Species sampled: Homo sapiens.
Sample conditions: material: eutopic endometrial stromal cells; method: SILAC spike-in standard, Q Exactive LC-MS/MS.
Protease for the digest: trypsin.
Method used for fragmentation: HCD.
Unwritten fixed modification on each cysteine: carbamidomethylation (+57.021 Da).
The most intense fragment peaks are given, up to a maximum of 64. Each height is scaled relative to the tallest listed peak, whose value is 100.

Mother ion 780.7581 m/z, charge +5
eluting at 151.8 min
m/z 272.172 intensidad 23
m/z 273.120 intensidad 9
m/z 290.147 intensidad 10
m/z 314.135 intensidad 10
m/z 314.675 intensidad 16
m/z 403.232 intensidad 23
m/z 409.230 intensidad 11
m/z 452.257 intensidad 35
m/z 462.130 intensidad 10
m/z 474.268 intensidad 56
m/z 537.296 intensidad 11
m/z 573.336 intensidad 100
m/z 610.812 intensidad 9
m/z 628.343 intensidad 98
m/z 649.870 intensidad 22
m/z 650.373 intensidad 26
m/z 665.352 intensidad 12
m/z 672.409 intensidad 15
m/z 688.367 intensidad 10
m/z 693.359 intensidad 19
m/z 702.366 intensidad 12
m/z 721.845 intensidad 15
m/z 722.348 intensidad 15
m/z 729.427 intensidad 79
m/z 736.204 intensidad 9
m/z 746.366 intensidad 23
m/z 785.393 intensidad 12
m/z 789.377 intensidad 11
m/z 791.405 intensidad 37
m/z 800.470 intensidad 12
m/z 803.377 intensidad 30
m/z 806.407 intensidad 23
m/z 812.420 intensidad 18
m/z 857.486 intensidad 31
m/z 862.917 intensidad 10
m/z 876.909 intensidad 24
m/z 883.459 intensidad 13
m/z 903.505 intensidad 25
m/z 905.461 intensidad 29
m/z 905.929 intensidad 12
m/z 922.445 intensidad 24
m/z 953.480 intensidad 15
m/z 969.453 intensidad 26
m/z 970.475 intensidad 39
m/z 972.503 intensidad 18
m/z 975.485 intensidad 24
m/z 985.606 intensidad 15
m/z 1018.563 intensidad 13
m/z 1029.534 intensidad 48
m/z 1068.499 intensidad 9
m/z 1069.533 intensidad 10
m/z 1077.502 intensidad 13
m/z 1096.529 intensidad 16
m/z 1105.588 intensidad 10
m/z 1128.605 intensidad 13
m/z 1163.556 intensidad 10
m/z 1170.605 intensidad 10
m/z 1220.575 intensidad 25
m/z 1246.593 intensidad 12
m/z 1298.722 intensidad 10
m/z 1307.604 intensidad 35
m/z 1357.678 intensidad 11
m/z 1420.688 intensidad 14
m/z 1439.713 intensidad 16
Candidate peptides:
* KLVHDMNHPPSGEYFGQCGGCGEDVVGDGAGVVALDR, very likely, 90%
Mods: only the fixed ones; Molecular formula: C164H251N49O56S3; Bonds covered: 15 of 36; Protein: Thyroid receptor-interacting protein 6 (TRIP6, Q15654); Protein positions: 262-298; Precursor neutral mass: 3898.754 Da; Order not fixed by the main ion series: K1-H8, P9-E13, G16-Q17, C18-V25, G27-D28, D36-R37
Interpreted peaks:
290.15 y2
403.23 y3
474.27 y4
573.34 y5
672.41 y6
729.43 y7
800.47 y8
857.49 y9
1029.53 y11
1128.61 y12
975.49 b8
721.85 b13++
803.38 b14++
876.91 b15++
969.45 b17++
273.12 y2-NH3
462.13 internal-CGED
722.35 b13++ M+1